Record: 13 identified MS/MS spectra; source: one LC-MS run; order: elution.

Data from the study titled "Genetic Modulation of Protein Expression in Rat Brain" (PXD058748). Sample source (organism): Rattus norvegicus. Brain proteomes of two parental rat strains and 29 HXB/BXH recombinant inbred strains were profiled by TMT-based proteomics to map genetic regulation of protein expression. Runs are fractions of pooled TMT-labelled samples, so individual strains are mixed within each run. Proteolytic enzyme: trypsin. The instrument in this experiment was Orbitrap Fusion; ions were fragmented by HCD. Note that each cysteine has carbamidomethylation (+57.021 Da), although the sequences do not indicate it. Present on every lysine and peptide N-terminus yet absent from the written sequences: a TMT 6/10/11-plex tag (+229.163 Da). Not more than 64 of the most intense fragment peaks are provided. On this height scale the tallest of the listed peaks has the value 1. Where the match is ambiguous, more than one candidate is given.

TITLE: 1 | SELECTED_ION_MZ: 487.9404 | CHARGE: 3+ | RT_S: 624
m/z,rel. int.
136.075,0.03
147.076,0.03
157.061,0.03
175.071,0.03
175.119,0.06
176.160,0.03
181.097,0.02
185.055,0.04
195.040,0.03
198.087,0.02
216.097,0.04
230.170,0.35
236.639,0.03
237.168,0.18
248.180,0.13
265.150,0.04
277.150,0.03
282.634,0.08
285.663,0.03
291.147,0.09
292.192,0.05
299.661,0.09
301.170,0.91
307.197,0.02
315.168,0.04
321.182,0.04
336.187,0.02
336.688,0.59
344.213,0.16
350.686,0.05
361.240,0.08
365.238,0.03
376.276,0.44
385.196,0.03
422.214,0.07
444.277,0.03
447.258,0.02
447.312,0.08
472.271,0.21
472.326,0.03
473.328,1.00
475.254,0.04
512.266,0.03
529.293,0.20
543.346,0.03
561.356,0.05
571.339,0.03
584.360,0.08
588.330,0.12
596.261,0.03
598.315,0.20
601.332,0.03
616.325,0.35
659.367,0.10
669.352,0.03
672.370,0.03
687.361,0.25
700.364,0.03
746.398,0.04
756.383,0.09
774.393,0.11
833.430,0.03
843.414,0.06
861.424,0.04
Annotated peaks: 473.328 = y2, 376.276 = y1, 230.170 = intact tag, 616.325 = b4, 687.361 = b5, 472.271 = b2, 598.315 = b4-H2O, 529.293 = b3, 237.168 = y2++, 344.213 = b1, 588.330 = a4, 774.393 = b6, 659.367 = a5, 756.383 = b6-H2O, 584.360 = y3-NH3, 843.414 = b7-H2O, 746.398 = a6, 861.424 = b7, 216.097 = SQ internal, 669.352 = b5-H2O, 157.061 = SS-H2O internal, 175.071 = SS internal, 147.076 = SS-CO internal, 512.266 = b3-NH3, 444.277 = a2, 833.430 = a7, 198.087 = SQ-H2O internal
Candidate peptides:
* NQGSASSQPK	confident
Chemical formula: C55[13C]8H106N16[15N]2O21
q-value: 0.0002
From protein: LysM and putative peptidoglycan-binding domain-containing protein 1 (Lysmd1, Q5HZA4)
Order not fixed by the main ion series: none

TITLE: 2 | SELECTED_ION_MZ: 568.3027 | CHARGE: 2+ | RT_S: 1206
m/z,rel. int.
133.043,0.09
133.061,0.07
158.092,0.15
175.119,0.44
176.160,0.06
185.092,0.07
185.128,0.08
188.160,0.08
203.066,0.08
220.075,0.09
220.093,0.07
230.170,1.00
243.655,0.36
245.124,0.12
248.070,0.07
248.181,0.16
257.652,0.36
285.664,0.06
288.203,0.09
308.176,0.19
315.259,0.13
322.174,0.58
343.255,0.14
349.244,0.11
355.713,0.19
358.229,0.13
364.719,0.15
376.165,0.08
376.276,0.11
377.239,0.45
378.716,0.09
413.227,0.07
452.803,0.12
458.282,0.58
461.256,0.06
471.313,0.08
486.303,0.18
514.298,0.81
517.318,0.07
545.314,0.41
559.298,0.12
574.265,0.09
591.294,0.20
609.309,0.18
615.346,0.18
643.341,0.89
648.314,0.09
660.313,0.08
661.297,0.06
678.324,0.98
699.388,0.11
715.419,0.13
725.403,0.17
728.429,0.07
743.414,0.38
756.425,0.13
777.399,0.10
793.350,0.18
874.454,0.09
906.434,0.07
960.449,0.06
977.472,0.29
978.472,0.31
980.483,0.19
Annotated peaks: 230.170 = intact tag, 678.324 = y6, 458.282 = b2, 175.119 = y1, 545.314 = b3, 743.414 = b5, 591.294 = y5, 793.350 = y7, 725.403 = b5-H2O, 158.092 = y1-NH3, 343.255 = b1, 315.259 = a1, 715.419 = a5, 245.124 = y2-NH3, 559.298 = precursor-H2O++, 574.265 = y5-NH3, 874.454 = b6, 376.165 = y3-NH3, 660.313 = y6-H2O, 517.318 = a3, 661.297 = y6-NH3
Candidate peptides:
* LDSPTMSR	confident
Chemical formula: C44[13C]4H83N12[15N]O16S
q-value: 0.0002
From protein: Sodium/hydrogen exchanger 1 (Slc9a1, P26431)
Order not fixed by the main ion series: P4-T5

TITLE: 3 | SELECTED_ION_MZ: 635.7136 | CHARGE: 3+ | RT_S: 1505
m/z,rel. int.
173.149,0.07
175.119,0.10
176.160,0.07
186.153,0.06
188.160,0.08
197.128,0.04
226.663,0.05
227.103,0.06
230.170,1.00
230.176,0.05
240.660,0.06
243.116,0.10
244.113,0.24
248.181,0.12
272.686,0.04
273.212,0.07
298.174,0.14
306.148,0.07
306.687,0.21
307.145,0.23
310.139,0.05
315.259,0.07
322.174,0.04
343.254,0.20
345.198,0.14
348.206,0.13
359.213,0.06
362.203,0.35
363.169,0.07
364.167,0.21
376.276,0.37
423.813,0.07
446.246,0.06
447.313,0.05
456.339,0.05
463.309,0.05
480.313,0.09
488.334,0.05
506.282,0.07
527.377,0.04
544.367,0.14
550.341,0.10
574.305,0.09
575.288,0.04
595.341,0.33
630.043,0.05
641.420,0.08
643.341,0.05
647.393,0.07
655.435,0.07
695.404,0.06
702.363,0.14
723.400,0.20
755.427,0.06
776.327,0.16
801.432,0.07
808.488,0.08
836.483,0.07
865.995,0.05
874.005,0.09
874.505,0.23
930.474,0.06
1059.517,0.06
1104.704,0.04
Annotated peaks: 230.170 = intact tag, 376.276 = y1, 345.198 = b1, 702.363 = b4, 574.305 = b3, 801.432 = b5, 423.813 = y3++, 1059.517 = b7, 446.246 = b2, 930.474 = b6, 488.334 = y4++, 630.043 = precursor-NH3+++, 1104.704 = y5
Candidate peptides:
* DTQQVEELKK	confident
Chemical formula: C75[13C]12H148N17[15N]3O26
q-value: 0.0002
Order not fixed by the main ion series: L8-K9

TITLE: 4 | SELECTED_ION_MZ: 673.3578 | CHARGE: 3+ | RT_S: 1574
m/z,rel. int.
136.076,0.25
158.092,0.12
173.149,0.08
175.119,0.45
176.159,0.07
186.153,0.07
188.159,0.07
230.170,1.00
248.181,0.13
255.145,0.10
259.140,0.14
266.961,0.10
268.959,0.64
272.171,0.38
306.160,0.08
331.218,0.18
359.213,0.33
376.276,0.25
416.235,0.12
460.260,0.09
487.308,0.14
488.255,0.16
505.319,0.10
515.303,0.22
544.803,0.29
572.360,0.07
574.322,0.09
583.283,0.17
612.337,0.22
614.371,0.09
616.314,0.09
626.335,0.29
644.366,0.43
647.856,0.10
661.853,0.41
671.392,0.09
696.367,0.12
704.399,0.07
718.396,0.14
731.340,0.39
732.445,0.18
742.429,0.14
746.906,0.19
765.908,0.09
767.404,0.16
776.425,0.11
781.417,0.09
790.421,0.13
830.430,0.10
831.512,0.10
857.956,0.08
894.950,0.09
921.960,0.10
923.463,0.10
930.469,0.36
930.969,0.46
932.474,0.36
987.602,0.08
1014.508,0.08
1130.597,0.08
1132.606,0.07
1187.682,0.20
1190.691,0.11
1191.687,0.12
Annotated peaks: 230.170 = intact tag, 175.119 = y1, 644.366 = y9++, 661.853 = b7++, 731.340 = b4, 930.469 = y8, 359.213 = b1, 544.803 = b5++, 626.335 = b6++, 136.076 = Imm-Y, 746.906 = b9++, 331.218 = a1, 583.283 = y5, 488.255 = b2, 767.404 = y7, 718.396 = b8++, 259.140 = y2-NH3, 790.421 = b10++, 158.092 = y1-NH3, 696.367 = y6, 830.430 = y12++, 765.908 = y11++, 781.417 = b10-H2O++, 616.314 = b3, 460.260 = a2
Candidate peptides:
* EEQDKYAIGSYTR	confident
Chemical formula: C83[13C]8H142N20[15N]2O29
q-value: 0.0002
From protein: Acetyl-CoA acetyltransferase, mitochondrial (Acat1, P17764)
Order not fixed by the main ion series: Y11-T12
Looks chimeric with: EGVVGAVEK/2 at m/z 673.41, with 376.276 = y1, 416.235 = b2, 505.319 = y2, 515.303 = b3, 614.371 = b4, 671.392 = b5, 732.445 = y5, 742.429 = b6, 831.512 = y6, 987.602 = y8

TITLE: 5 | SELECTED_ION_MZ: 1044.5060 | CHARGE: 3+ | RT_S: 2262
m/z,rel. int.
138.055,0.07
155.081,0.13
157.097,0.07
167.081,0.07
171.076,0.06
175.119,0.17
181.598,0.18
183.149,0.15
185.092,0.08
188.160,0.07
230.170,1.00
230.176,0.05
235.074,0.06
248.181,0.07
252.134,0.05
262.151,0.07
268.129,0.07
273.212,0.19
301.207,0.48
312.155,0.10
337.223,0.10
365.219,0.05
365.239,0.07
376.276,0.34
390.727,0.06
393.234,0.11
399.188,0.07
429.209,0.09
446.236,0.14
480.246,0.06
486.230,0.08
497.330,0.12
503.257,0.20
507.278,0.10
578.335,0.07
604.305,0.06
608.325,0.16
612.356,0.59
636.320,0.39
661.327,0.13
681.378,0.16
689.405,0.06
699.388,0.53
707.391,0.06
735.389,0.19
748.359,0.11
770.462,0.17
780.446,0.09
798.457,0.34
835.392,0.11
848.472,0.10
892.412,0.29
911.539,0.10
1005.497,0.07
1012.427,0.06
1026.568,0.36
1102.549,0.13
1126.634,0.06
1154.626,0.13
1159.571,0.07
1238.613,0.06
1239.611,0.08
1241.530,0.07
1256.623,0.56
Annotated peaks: 230.170 = intact tag, 612.356 = b4, 1256.623 = y14, 699.388 = b5, 301.207 = b1, 1026.568 = b8, 798.457 = b6, 892.412 = y10, 503.257 = y5, 273.212 = a1, 770.462 = a6, 175.119 = y1, 681.378 = b5-H2O, 446.236 = y4, 1154.626 = b9, 1102.549 = y12, 155.081 = PG internal, 661.327 = y7, 497.330 = b3, 748.359 = y8, 835.392 = y9, 911.539 = b7, 312.155 = PVD internal, 429.209 = y4-NH3, 780.446 = b6-H2O, 1239.611 = y14-H2O 13C, 486.230 = y5-NH3, 185.092 = PS internal, 1005.497 = y11, 167.081 = PS-H2O internal, 1159.571 = y13, 399.188 = PVDS internal, 262.151 = y2, 157.097 = PS-CO internal, 604.305 = y6, 1238.613 = y14-H2O, 235.074 = SM[+15.9949] internal, 1126.634 = a9, 365.219 = PGPL internal, 252.134 = y5++
Candidate peptides:
* APVDSVLDQPSTSM[+15.9949]SDPGPLGSSGTGPSSR	confident
Chemical formula: C126[13C]4H212N35[15N]O51S
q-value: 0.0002
From protein: Rab11 family-interacting protein 5 (Rab11fip5, A0A0G2K1W1)
Order not fixed by the main ion series: P2-V3, P10-D16, P27-S28

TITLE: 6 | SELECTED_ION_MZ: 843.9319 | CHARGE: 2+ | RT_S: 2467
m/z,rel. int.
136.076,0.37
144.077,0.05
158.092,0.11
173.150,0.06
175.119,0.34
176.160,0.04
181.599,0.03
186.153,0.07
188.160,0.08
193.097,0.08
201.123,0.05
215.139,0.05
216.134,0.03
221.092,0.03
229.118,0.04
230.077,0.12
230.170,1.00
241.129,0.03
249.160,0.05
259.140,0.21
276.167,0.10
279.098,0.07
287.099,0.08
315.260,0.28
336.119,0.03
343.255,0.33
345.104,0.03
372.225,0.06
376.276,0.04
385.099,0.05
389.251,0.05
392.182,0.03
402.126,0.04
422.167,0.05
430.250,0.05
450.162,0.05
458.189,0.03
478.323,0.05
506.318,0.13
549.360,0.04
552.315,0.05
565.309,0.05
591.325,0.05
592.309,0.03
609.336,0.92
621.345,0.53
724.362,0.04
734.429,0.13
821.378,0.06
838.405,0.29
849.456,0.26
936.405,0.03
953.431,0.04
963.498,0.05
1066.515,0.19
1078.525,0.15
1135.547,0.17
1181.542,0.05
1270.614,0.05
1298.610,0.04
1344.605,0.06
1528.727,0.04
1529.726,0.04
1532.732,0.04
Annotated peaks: 230.170 = intact tag, 609.336 = y5, 621.345 = b3, 136.076 = Imm-Y, 175.119 = y1, 343.255 = b1, 838.405 = y7, 315.260 = a1, 849.456 = b5, 259.140 = y2-NH3, 1066.515 = y9, 1135.547 = b8, 1078.525 = b7, 506.318 = b2, 734.429 = b4, 230.077 = DN internal, 158.092 = y1-NH3, 276.167 = y2, 193.097 = GY-CO internal, 287.099 = NDG internal, 279.098 = YD internal, 372.225 = y3-NH3, 1344.605 = y11, 821.378 = y7-NH3, 215.139 = IT internal, 478.323 = a2, 201.123 = DL-CO internal, 1270.614 = a9, 450.162 = NDGY internal, 963.498 = b6, 1181.542 = y10, 552.315 = y4, 389.251 = y3, 591.325 = y5-H2O, 1298.610 = b9, 402.126 = DNDG internal, 724.362 = y6, 953.431 = y8, 229.118 = DL internal, 221.092 = GY internal, 392.182 = YDL internal, 458.189 = DLDN internal, 592.309 = y5-NH3, 936.405 = y8-NH3, 345.104 = DND internal, 336.119 = DGY internal
Candidate peptides:
* LYDLDNDGYITR	confident
Chemical formula: C72[13C]4H116N17[15N]O25
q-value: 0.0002
From protein: Neuronal calcium sensor 1 (Ncs1, P62168)
Order not fixed by the main ion series: none

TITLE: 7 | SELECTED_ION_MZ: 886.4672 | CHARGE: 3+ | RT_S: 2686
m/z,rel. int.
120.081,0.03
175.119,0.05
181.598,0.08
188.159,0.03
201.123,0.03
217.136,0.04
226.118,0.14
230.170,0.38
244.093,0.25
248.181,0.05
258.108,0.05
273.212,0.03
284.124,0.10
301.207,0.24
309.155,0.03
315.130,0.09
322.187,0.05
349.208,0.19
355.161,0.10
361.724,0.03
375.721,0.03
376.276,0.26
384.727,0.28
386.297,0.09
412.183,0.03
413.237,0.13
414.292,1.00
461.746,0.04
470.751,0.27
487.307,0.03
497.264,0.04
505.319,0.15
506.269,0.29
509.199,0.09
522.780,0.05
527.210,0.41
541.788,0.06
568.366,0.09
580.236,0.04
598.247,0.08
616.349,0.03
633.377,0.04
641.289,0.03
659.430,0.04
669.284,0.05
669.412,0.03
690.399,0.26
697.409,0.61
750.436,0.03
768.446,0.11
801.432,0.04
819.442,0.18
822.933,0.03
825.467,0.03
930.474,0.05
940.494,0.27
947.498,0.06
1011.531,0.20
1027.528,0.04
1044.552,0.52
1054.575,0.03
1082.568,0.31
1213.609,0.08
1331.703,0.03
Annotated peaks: 414.292 = b2, 697.409 = b5, 1044.552 = y7, 527.210 = PGEAGD internal, 230.170 = intact tag, 1082.568 = b10, 940.494 = b8, 376.276 = y1, 690.399 = y4, 244.093 = AGD internal, 301.207 = b1, 1011.531 = b9, 819.442 = y5, 505.319 = y2, 226.118 = PQ internal, 768.446 = b6, 355.161 = PQE internal, 284.124 = PGE internal, 568.366 = b4, 386.297 = a2, 315.130 = QEG internal, 1213.609 = b11, 947.498 = y6, 930.474 = y6-NH3, 669.284 = PQEGQE internal, 258.108 = QE internal, 522.780 = y7++, 1027.528 = y7-NH3, 633.377 = y3, 801.432 = y5-H2O, 1054.575 = a10, 616.349 = y3-NH3, 1331.703 = y10, 412.183 = PQEG internal, 273.212 = a1, 669.412 = a5, 825.467 = b7, 750.436 = b6-H2O, 487.307 = y2-H2O, 201.123 = LS internal
Candidate peptides:
* AIPGEAGDAAMLSSLPQEGQEK	confident
Chemical formula: C108[13C]8H191N27[15N]2O39S
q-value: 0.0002
From protein: Regulator of microtubule dynamics protein 3 (Rmdn3, Q66H15)
Order not fixed by the main ion series: P3-G4, S13-L15

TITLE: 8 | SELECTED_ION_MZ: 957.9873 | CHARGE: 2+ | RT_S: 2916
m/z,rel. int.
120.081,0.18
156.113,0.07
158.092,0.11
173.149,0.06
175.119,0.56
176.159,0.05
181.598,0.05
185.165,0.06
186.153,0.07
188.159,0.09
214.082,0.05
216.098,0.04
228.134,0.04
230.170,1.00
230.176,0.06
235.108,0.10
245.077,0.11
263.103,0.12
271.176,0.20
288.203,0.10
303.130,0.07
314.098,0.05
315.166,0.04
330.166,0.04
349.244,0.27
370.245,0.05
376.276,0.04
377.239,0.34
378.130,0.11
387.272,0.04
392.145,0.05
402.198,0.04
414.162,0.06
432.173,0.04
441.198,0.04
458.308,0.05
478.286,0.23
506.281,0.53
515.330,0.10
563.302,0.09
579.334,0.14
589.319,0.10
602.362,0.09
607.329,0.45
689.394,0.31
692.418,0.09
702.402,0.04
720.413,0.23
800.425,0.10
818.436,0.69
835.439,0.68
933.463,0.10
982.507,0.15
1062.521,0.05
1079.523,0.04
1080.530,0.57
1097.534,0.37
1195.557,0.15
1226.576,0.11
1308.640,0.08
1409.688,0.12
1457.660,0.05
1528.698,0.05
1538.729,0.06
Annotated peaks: 230.170 = intact tag, 818.436 = y8, 835.439 = b5, 1080.530 = y10, 175.119 = y1, 506.281 = b2, 607.329 = b3, 1097.534 = b7, 377.239 = b1, 689.394 = y7, 349.244 = a1, 720.413 = b4, 478.286 = a2, 271.176 = y2-NH3, 120.081 = Imm-F, 1195.557 = y11, 982.507 = b6, 579.334 = a3, 1409.688 = y13, 263.103 = DF internal, 158.092 = y1-NH3, 1226.576 = b8, 378.130 = DFD internal, 245.077 = DE internal, 515.330 = y5, 800.425 = y8-H2O, 589.319 = b3-H2O, 288.203 = y2, 933.463 = y9, 235.108 = DF-CO internal, 692.418 = a4, 602.362 = y6, 1308.640 = y12, 303.130 = SSGA internal, 1538.729 = y14, 1528.698 = b12, 1457.660 = b11, 1062.521 = y10-H2O, 458.308 = y4, 370.245 = y3-NH3, 392.145 = FDE internal, 216.098 = SGA internal, 330.166 = TID internal, 315.166 = SGAV internal, 387.272 = y3, 228.134 = GAV internal, 702.402 = b4-H2O, 1079.523 = b7-H2O
Candidate peptides:
* FETIDFDESSGAVLR	confident
Chemical formula: C82[13C]4H132N19[15N]O29
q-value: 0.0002
Order not fixed by the main ion series: none

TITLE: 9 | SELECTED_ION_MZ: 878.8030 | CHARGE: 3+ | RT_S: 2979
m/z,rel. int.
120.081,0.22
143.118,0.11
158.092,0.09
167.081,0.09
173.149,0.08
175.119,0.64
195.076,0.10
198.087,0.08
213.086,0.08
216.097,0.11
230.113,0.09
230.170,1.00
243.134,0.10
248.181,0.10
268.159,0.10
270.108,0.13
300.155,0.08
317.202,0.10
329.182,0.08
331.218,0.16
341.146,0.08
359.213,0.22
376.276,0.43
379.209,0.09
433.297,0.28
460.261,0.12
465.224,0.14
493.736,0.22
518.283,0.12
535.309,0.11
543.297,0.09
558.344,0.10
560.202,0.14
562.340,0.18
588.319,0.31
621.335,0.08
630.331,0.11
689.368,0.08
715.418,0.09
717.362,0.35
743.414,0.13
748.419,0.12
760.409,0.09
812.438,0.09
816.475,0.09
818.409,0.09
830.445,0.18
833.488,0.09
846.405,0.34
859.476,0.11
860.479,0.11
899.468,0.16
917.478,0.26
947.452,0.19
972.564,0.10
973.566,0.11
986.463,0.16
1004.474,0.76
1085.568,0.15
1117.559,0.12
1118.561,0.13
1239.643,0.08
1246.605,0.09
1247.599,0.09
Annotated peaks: 230.170 = intact tag, 1004.474 = b7, 175.119 = y1, 717.362 = b4, 846.405 = b5, 588.319 = b3, 359.213 = b1, 120.081 = Imm-F, 947.452 = b6, 986.463 = b7-H2O, 331.218 = y2, 1118.561 = b8 13C, 460.261 = b2, 518.283 = y4-NH3, 1117.559 = b8, 216.097 = SQ internal, 973.566 = y8-NH3 13C, 860.479 = y7-NH3 13C, 535.309 = y4, 859.476 = y7-NH3, 972.564 = y8-NH3, 268.159 = y4++, 243.134 = IE internal, 158.092 = y1-NH3, 818.409 = a5, 1247.599 = b9 13C, 230.113 = TQ internal, 1246.605 = b9, 760.409 = y6-NH3, 329.182 = SQL internal, 198.087 = SQ-H2O internal, 300.155 = GIE internal, 689.368 = a4
Candidate peptides:
* ETQEETGIEASQLIVLEGFRR	confident
Chemical formula: C111[13C]4H189N30[15N]O39
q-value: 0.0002
From protein: Bis(5'-nucleosyl)-tetraphosphatase [asymmetrical] (Nudt2, Q6PEC0)
Order not fixed by the main ion series: A10-E17, G18-F19

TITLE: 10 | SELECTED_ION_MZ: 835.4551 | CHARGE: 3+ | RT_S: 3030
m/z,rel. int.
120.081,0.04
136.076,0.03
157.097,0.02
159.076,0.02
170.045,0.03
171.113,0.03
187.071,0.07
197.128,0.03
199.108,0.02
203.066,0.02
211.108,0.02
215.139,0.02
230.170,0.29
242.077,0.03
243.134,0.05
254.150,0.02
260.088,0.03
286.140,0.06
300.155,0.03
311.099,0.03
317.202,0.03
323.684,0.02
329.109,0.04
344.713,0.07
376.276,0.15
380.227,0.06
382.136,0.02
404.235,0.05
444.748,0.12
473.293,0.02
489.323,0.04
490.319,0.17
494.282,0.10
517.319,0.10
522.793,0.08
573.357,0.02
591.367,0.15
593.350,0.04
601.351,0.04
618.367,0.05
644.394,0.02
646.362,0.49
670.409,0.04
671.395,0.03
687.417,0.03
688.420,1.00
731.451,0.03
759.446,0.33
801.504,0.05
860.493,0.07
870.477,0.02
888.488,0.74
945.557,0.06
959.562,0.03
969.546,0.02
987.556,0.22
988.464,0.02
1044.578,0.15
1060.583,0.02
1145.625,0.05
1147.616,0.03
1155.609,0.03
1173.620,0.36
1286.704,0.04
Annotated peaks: 688.420 = y4, 888.488 = b6, 646.362 = b4, 1173.620 = b9, 759.446 = b5, 230.170 = intact tag, 987.556 = b7, 490.319 = y2, 591.367 = y3, 1044.578 = b8, 376.276 = y1, 517.319 = b3, 187.071 = GE internal, 860.493 = a6, 344.713 = y4++, 286.140 = EVG internal, 945.557 = y7, 404.235 = b2, 618.367 = a4, 801.504 = y5, 1145.625 = a9, 243.134 = LE internal, 670.409 = y4-H2O, 1286.704 = b10, 489.323 = a3, 300.155 = GEI internal, 731.451 = a5, 260.088 = SDG internal, 242.077 = SDG-H2O internal, 317.202 = b1, 1147.616 = y9, 671.395 = y4-NH3, 171.113 = PT-CO internal, 959.562 = a7, 1155.609 = b9-H2O, 870.477 = b6-H2O, 215.139 = LE-CO internal, 159.076 = AS internal, 157.097 = VG internal, 473.293 = y2-NH3, 203.066 = SD internal, 1060.583 = y8, 969.546 = b7-H2O, 199.108 = PT internal, 573.357 = y3-H2O
Candidate peptides:
* SSLELEVGEIASDGSIPTNK	confident
Chemical formula: C102[13C]8H184N24[15N]2O39
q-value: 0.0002
From protein: Vacuolar protein sorting 13 homolog C (Vps13c, A0A8I5ZMR7)
Order not fixed by the main ion series: G14-S15

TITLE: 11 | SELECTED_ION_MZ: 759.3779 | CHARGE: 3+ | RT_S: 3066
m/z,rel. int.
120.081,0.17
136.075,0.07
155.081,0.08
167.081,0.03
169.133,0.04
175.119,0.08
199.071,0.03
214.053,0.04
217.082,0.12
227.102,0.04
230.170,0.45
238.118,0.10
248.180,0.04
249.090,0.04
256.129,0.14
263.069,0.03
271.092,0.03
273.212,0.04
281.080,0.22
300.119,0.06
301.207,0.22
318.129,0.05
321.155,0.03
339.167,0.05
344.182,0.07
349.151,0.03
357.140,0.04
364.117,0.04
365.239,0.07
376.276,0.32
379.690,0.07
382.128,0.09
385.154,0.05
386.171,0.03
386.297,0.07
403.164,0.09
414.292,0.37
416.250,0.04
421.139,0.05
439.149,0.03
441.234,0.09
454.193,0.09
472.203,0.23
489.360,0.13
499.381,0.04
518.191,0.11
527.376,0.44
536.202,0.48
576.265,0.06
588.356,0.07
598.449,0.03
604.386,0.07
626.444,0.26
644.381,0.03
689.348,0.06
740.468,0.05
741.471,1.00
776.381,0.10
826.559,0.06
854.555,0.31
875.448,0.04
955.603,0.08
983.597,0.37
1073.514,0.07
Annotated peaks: 230.170 = intact tag, 376.276 = y1, 120.081 = Imm-F, 489.360 = y2, 776.381 = b5, 604.386 = y3, 1073.514 = b8-H2O, 689.348 = b4, 576.265 = b3, 875.448 = b6
Candidate peptides:
* GECISVESFMSSEDIK	fairly confident
Chemical formula: C91[13C]8H160N20[15N]2O34S2
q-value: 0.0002
Order not fixed by the main ion series: G1-C3, E7-E13

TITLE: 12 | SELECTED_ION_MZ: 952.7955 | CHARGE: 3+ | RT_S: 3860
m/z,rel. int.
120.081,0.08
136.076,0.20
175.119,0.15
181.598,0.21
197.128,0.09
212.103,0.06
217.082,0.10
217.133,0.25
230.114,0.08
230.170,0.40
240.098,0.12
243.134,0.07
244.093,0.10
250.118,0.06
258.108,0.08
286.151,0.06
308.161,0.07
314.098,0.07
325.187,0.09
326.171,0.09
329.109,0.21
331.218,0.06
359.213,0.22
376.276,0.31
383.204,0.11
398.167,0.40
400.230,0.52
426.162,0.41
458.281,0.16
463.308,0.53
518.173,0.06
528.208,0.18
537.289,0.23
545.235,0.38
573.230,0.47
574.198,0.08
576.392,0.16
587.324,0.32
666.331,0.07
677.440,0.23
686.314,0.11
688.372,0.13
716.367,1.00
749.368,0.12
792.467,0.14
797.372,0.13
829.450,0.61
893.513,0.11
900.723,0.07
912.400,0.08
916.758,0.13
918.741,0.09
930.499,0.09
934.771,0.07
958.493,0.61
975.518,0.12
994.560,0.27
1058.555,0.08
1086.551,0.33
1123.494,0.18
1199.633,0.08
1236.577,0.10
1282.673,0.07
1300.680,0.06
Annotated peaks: 716.367 = b4, 958.493 = b6, 829.450 = b5, 400.230 = y3, 230.170 = intact tag, 1086.551 = b7, 587.324 = b3, 537.289 = y4, 359.213 = b1, 1123.494 = y9-CH4SO, 458.281 = b2, 175.119 = y1, 797.372 = y6, 688.372 = a4, 383.204 = y3-NH3, 1236.577 = y10-CH4SO, 930.499 = a6, 1199.633 = b8, 1058.555 = a7, 912.400 = y7, 666.331 = y5, 1282.673 = b9-H2O, 331.218 = a1, 286.151 = y2-NH3, 1300.680 = b9
Candidate peptides:
* EVEELEQLTQQLM[+15.9949]QDMEHPQR	confident
Chemical formula: C116[13C]4H195N32[15N]O43S2
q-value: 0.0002
From protein: Zyxin (Zyx, D4A7U1)
Order not fixed by the main ion series: Q10-Q14, P19-Q20

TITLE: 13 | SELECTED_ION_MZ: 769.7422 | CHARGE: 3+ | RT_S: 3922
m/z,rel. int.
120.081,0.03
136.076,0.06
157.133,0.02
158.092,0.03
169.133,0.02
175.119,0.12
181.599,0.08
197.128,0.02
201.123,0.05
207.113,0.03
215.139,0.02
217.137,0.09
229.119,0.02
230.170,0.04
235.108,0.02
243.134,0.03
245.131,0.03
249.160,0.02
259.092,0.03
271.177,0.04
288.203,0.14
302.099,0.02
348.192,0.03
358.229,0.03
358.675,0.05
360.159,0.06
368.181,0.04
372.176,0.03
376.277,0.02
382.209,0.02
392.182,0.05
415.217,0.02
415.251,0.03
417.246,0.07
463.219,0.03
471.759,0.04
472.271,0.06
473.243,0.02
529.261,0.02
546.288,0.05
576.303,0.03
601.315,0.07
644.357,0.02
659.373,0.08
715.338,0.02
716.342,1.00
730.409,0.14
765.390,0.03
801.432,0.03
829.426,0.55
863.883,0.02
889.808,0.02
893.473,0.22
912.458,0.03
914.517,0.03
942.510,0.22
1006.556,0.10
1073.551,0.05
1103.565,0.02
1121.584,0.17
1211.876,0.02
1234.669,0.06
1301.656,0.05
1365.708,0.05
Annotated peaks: 716.342 = b6, 829.426 = b7, 942.510 = b8, 893.473 = y7, 1121.584 = y9, 730.409 = y6, 288.203 = y2, 175.119 = y1, 1006.556 = y8, 217.137 = IM-CO internal, 659.373 = y5, 417.246 = y3, 601.315 = b5, 360.159 = MLD internal, 1234.669 = y10, 472.271 = b4, 136.076 = Imm-Y, 546.288 = y4, 1301.656 = b11, 201.123 = DL-CO internal, 1073.551 = b9, 392.182 = DIY internal, 1365.708 = y11, 271.177 = y2-NH3, 230.170 = intact tag, 245.131 = IM internal, 207.113 = YA-CO internal, 463.219 = DIYA internal, 348.192 = IYA internal, 415.251 = b3, 158.092 = y1-NH3, 259.092 = EE internal, 914.517 = a8, 243.134 = IE internal, 801.432 = a7, 372.176 = IEE internal, 358.229 = b2, 229.119 = DL internal, 473.243 = DLIM internal, 235.108 = YA internal, 529.261 = y4-NH3, 302.099 = GED internal, 1103.565 = y9-H2O, 215.139 = IE-CO internal
Candidate peptides:
* GAGGEDLIMLDIYAIEELR	confident
Chemical formula: C99[13C]4H168N23[15N]O33S
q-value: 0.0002
From protein: Alanine--tRNA ligase, cytoplasmic (Aars1, P50475)
Order not fixed by the main ion series: G1-A2